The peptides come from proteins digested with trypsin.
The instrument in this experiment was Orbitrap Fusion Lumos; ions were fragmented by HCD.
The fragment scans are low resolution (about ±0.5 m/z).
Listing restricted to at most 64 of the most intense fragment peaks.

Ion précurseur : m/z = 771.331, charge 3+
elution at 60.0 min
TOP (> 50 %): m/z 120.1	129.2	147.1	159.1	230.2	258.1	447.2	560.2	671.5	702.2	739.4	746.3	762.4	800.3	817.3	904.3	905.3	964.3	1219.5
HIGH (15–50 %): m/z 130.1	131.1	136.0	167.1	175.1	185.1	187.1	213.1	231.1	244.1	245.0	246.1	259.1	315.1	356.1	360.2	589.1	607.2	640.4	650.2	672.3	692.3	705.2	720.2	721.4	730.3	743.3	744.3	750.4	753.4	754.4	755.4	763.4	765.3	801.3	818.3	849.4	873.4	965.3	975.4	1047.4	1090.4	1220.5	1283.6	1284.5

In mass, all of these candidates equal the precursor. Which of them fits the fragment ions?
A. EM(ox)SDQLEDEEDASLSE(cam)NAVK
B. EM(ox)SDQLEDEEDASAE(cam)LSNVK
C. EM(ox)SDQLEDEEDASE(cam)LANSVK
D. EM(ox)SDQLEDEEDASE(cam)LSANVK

Chosen: B (EM(ox)SDQLEDEEDASAE(cam)LSNVK). b and y ions that find a matching peak: 12 for A, 15 for B, 13 for C and 12 for D.

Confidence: 0.90
Peak annotations: 147.1 y1; 246.1 y2; 360.2 y3; 447.2 y4; 560.2 y5; 589.1 b5-18; 607.2 b5; 705.2 b12^2; 720.2 b6; 746.3 y6; 765.3 parent-18^3; 817.3 y7; 904.3 y8; 905.3 y8 13C; 964.3 b8; 965.3 b8 13C; 975.4 y9; 1090.4 y10; 1219.5 y11; 1220.5 y11 13C